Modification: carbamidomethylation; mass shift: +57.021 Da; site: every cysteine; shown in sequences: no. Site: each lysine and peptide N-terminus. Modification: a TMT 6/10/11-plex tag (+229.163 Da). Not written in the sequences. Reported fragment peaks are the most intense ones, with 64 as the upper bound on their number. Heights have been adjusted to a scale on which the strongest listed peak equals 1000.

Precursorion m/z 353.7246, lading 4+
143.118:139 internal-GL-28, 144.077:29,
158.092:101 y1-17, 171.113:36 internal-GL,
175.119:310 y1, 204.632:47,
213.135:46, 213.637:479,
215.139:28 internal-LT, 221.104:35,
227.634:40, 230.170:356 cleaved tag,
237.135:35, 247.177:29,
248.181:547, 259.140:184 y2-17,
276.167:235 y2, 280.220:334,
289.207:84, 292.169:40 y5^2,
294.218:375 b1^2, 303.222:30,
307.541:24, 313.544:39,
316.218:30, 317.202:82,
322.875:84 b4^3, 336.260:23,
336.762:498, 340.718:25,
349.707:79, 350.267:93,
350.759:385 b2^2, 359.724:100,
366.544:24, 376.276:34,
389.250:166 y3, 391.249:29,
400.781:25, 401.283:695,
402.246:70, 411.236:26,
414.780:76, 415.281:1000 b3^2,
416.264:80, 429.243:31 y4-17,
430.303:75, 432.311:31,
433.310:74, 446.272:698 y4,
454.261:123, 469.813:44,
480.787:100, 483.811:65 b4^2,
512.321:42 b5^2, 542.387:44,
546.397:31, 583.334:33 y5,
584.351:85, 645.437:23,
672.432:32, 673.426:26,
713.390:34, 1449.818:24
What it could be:
1. KLEHGLTR (prob. 99%)
Mods: only the fixed ones
Theoretical neutral mass: 1410.8713 Da
Error: -1.4 ppm
Cleavages seen: 7 of 7
Protein: Syndetin (VPS50, Q96JG6)
Protein's organism: Homo sapiens

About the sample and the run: The sample material stems from Homo sapiens. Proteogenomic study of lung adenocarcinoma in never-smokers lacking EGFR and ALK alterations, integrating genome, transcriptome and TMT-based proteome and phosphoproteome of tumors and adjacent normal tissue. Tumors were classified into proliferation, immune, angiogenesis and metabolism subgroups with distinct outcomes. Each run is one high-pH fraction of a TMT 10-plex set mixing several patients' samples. Experimental condition: material: lung tissue; clinical group: never-smoker lung adenocarcinoma without EGFR or ALK alteration; extract: tryptic peptides, high-pH reversed-phase fraction, global proteome; fraction: 10. Proteins were cut into peptides with trypsin. MS instrument: Q Exactive | fragmentation: HCD.